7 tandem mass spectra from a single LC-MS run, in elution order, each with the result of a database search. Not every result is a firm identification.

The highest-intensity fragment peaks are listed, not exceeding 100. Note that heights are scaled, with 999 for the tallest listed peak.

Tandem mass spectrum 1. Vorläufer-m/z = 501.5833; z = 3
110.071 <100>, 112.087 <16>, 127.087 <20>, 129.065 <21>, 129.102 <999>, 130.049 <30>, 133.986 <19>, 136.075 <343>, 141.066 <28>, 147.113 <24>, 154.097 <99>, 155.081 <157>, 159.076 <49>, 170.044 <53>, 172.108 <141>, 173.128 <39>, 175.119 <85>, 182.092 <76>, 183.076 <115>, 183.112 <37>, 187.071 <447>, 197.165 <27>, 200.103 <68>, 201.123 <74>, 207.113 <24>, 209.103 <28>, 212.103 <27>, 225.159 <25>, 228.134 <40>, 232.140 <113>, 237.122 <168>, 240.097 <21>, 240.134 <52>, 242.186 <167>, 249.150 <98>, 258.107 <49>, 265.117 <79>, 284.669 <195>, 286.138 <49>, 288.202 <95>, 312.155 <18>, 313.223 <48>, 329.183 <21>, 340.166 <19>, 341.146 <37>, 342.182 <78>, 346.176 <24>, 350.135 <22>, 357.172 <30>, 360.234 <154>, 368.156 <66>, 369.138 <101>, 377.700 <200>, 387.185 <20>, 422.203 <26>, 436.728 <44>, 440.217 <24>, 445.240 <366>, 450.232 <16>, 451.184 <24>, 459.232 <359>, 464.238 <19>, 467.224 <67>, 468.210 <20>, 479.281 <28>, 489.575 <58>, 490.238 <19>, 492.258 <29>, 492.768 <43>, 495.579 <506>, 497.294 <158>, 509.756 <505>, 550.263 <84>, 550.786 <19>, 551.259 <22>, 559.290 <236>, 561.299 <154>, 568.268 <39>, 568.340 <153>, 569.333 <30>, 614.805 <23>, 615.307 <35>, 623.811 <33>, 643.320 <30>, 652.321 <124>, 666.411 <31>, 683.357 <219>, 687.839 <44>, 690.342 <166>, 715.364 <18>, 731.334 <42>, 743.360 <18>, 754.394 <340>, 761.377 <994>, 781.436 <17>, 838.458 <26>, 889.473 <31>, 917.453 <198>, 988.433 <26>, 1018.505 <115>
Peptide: QAGEVTYADAHKGR [confident]
Matched peaks: 495.579: parent-H2O+++ | 509.756: y9++ | 187.071: int(GE) | 459.232: y8++ | 136.075: imm. Y | 754.394: y7+ | 559.290: y10++ | 683.357: y6+ | 377.700: y7++ | 917.453: y8+ | 284.669: y5++ | 237.122: int(TY-CO) | 497.294: y4+ | 360.234: y3+ | 172.108: a2+ | 652.321: y12++ | 1018.505: y9+ | 183.076: b2-NH3+ | 232.140: y2+ | 369.138: b4-NH3+ | 110.071: imm. H | 249.150: y4++ | 175.119: y1+ | 265.117: int(TY) | 342.182: y6++ | 182.092: b2-H2O+ | 201.123: int(VT) | 200.103: b2+ | 467.224: b5-H2O+ | 368.156: b4-H2O+ | 286.138: int(GEV) | 258.107: int(AGE) | 159.076: int(GE-CO) | 687.839: y13++ | 731.334: b7-H2O+ | 568.268: b6-H2O+ | 173.128: int(VT-CO) | 183.112: int(VT-H2O) | 615.307: y11-H2O++ isotope | 623.811: y11++ | 643.320: y12-H2O++ | 479.281: y4-H2O+ | 209.103: int(AH) | 988.433: b10-H2O+ | 451.184: int(TYAD) | 614.805: y11-H2O++ | 350.135: int(YAD) | 240.097: b3-NH3+ | 129.065: int(AG) | 387.185: int(GEVT) | 468.210: b5-NH3+ | 112.087: imm. R-NH3

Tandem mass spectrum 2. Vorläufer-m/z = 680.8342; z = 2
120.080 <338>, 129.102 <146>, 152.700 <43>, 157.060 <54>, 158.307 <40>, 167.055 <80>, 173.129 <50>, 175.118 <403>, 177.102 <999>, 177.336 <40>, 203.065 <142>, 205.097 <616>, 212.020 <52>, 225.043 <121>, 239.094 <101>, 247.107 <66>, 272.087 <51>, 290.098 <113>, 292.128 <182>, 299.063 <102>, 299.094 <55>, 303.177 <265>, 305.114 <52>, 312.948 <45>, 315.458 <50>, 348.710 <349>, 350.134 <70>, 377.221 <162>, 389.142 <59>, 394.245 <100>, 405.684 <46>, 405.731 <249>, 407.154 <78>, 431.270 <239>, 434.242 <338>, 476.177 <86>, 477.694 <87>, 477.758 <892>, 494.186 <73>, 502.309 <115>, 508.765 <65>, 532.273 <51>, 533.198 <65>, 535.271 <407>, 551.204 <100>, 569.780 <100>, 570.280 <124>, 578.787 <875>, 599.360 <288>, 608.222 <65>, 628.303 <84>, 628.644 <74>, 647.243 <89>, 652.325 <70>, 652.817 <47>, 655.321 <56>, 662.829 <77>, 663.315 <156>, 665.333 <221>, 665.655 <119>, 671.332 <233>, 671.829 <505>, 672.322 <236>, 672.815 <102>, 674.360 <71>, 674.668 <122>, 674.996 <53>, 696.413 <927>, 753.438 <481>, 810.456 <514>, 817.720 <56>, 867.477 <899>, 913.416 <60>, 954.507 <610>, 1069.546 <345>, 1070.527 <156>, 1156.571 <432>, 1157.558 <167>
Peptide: GFSDSGGGPPAKQR [confident]
Matched peaks: 177.102: a2+ | 696.413: y6+ | 867.477: y9+ | 477.758: y10++ | 578.787: y12++ | 205.097: b2+ | 954.507: y10+ | 810.456: y8+ | 671.829: parent-H2O++ | 753.438: y7+ | 1156.571: y12+ | 535.271: y11++ | 175.118: y1+ | 120.080: imm. F | 434.242: y9++ | 599.360: y5+ | 303.177: y2+ | 405.731: y8++ | 431.270: y3+ | 672.322: parent-NH3++ | 292.128: b3+ | 377.221: y7++ | 203.065: int(SD) | 570.280: y12-NH3++ | 502.309: y4+ | 290.098: int(SDS) | 551.204: b6+ | 394.245: int(PPAK) | 569.780: y12-H2O++ | 647.243: b8-H2O+ | 476.177: b5-H2O+ | 407.154: b4+ | 494.186: b5+ | 652.325: y13++ | 350.134: int(FSD) | 533.198: b6-H2O+ | 389.142: b4-H2O+ | 272.087: int(SDS-H2O)

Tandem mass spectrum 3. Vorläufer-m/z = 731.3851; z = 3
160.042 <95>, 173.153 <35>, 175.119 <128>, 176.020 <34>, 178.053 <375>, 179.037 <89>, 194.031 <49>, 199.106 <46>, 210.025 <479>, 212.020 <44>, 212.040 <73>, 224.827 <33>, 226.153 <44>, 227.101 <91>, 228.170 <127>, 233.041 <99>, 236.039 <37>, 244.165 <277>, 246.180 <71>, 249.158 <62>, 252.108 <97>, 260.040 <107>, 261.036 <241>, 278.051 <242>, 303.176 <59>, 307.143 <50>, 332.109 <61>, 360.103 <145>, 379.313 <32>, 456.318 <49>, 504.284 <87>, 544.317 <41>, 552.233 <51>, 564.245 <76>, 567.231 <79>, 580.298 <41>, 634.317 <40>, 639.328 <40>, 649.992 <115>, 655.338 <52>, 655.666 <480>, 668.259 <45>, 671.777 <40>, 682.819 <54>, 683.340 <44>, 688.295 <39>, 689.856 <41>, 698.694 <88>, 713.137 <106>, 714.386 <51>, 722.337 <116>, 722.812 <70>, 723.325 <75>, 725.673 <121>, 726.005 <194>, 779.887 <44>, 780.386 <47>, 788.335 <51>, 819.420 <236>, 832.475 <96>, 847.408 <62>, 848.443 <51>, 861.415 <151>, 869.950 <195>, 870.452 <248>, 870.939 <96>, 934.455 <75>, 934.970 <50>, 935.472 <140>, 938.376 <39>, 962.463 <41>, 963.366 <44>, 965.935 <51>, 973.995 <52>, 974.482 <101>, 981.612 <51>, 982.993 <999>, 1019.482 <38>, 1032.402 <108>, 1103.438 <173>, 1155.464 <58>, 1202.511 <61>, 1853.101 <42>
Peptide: VKPETPPRQSHSGSISPYPK [probable]
Matched peaks: 982.993: y18++ | 655.666: y18+++ | 244.165: y2+ | 870.452: y16++ isotope | 819.420: y15++ | 869.950: y16++ | 935.472: y9+ | 228.170: b2+ | 974.482: y18-NH3++ | 504.284: y4+ | 934.455: y17++ | 973.995: y18-H2O++ | 848.443: y8+ | 226.153: y2-H2O+ | 580.298: y11++

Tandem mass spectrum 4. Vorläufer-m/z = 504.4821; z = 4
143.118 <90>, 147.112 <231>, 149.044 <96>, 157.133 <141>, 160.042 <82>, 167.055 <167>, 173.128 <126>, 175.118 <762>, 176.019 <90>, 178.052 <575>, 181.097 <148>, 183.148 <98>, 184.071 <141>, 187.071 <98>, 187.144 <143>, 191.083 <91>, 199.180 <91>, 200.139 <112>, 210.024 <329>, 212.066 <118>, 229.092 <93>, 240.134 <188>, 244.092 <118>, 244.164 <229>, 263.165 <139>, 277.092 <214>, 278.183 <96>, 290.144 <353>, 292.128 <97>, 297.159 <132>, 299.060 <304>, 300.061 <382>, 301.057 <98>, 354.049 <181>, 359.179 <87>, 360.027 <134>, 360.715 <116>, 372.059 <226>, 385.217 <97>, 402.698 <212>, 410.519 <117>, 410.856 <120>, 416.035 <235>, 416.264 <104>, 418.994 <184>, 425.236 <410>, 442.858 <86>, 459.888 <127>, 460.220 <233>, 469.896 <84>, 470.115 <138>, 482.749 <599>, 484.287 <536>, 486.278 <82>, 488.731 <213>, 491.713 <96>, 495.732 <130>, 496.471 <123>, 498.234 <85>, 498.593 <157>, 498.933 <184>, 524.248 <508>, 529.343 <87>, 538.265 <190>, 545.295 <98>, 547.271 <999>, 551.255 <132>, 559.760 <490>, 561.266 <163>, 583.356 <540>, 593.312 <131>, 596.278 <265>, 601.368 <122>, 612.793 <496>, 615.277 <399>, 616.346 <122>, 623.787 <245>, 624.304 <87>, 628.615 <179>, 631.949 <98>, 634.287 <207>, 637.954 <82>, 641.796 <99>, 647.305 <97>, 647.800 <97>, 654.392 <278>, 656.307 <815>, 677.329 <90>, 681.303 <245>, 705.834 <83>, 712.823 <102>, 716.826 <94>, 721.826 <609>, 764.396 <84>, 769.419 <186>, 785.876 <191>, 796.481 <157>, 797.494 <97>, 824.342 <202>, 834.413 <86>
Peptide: NNSEKMSMEDENFRKR [confident]
Matched peaks: 547.271: y8++ | 656.307: y10++ | 175.118: y1+ | 721.826: y11++ | 482.749: y7++ | 524.248: y12+++ | 612.793: y9++ | 425.236: y6++ | 596.278: y14+++ | 634.287: y15+++ | 785.876: y12++ | 538.265: y8-H2O++ | 212.066: b2-NH3+ | 360.715: y5++ | 712.823: y11-H2O++ | 647.305: y10-H2O++ | 647.800: y10-NH3++ | 229.092: b2+

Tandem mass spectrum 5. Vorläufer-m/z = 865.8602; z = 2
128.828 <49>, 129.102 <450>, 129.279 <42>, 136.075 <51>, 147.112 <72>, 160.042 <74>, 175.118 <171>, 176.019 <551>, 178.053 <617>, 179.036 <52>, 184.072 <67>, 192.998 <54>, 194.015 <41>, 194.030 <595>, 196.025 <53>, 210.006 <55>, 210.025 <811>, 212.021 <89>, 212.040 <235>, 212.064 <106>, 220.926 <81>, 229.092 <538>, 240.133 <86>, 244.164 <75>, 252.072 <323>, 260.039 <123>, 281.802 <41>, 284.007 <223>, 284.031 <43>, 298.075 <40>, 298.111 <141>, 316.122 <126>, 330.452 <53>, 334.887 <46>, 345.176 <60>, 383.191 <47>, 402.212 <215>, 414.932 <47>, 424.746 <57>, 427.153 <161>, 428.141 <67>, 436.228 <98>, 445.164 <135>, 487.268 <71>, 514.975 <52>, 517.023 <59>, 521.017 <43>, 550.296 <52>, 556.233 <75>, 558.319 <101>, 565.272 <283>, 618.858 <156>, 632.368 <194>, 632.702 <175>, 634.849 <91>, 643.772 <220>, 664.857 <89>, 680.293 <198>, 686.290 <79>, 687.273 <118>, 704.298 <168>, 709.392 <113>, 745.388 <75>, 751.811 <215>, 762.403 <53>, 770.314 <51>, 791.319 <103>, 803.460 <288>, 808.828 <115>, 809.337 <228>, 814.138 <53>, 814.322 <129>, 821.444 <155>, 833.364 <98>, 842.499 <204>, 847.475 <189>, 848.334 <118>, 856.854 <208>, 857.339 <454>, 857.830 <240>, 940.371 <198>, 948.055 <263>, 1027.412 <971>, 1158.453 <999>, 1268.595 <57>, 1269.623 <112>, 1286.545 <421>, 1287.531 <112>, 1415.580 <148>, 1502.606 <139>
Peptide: NNSEKMSMEDENFR [confident]
Matched peaks: 1158.453: y9+ | 1027.412: y8+ | 229.092: b2+ | 857.339: parent-NH3++ | 1286.545: y10+ | 565.272: y4+ | 809.337: y6+ | 643.772: y10++ | 751.811: y12++ | 856.854: parent-H2O++ | 680.293: y5+ | 940.371: y7+ | 175.118: y1+ | 704.298: b6+ | 427.153: b4-H2O+ | 1415.580: y11+ | 298.111: b3-H2O+ | 1502.606: y12+ | 445.164: b4+ | 316.122: b3+ | 687.273: b6-NH3+ | 808.828: y13++ | 212.064: b2-NH3+ | 791.319: y6-H2O+ | 436.228: y3+ | 686.290: b6-H2O+ | 556.233: b5-NH3+ | 428.141: b4-NH3+ | 345.176: int(SEK)

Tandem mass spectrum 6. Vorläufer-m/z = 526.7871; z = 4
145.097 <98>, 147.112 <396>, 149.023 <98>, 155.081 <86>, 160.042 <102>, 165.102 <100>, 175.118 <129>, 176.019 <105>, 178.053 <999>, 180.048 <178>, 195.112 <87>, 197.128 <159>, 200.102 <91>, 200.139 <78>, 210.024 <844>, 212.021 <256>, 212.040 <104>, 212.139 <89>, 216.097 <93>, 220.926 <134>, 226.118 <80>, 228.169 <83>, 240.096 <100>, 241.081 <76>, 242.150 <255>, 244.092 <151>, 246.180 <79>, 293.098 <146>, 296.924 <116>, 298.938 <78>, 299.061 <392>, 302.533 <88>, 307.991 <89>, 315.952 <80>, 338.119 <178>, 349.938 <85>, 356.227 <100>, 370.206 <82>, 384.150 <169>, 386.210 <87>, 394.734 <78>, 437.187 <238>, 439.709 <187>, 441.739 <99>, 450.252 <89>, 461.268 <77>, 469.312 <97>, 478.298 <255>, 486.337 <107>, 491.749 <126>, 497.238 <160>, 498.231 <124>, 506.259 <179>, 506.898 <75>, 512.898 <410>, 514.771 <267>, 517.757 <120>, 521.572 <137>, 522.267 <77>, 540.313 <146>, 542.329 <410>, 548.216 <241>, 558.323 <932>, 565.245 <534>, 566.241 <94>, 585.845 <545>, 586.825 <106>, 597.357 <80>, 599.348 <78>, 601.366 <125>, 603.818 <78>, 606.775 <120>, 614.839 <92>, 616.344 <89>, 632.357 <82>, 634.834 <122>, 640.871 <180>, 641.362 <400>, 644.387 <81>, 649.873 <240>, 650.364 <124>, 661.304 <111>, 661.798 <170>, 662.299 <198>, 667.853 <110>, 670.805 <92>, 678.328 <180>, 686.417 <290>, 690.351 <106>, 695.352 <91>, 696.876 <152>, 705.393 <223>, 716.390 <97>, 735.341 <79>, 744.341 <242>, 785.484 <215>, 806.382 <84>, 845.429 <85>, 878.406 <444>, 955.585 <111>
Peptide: VSKISLVDLAGSERADSTGAK [likely]
Matched peaks: 585.845: b12++ | 542.329: b11++ | 641.362: b13-H2O++ | 147.112: y1+ | 478.298: b9++ | 650.364: b13++ | 955.585: b9+ | 200.139: y2-H2O+

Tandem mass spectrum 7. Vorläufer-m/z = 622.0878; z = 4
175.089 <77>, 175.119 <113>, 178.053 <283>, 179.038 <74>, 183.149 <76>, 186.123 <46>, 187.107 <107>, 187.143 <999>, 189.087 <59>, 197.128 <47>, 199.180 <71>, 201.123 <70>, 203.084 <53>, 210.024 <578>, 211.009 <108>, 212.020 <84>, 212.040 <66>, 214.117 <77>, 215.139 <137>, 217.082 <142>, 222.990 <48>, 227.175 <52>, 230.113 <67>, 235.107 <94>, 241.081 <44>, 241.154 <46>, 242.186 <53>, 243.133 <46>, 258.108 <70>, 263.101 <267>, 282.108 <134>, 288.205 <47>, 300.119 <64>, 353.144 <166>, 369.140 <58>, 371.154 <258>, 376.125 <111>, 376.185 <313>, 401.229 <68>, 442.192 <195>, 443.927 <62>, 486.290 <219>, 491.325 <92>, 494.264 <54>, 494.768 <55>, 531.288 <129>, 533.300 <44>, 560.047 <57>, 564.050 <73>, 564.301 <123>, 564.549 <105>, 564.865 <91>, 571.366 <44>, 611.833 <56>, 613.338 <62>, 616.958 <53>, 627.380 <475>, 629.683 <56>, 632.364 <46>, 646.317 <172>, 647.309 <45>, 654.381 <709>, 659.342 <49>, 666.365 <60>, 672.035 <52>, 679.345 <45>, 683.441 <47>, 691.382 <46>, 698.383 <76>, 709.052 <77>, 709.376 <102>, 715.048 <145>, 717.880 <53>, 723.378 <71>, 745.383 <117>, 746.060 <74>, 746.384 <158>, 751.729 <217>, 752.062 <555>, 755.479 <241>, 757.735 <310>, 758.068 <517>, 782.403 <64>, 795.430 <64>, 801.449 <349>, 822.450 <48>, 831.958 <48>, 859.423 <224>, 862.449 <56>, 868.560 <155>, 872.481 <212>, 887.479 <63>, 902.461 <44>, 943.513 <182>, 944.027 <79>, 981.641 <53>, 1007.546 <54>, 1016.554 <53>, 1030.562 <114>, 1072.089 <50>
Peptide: TLQEQLEKAKESLKNVDENIR [confident]
Matched peaks: 187.143: a2+ | 758.068: y19+++ isotope | 757.735: y19+++ | 859.423: y7+ | 943.513: y16++ | 646.317: y5+ | 715.048: y18+++ | 215.139: b2+ | 531.288: y4+ | 745.383: y6+ | 175.119: y1+ | 795.430: y20+++ | 494.768: y8++ isotope | 1007.546: y17++ | 494.264: y8++ | 672.035: y17+++ | 822.450: y14++ | 197.128: b2-H2O+ | 288.205: y2+

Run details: Species in the dataset: Homo sapiens and Mus musculus. For digestion, trypsin was used. The measurements were made on Q Exactive.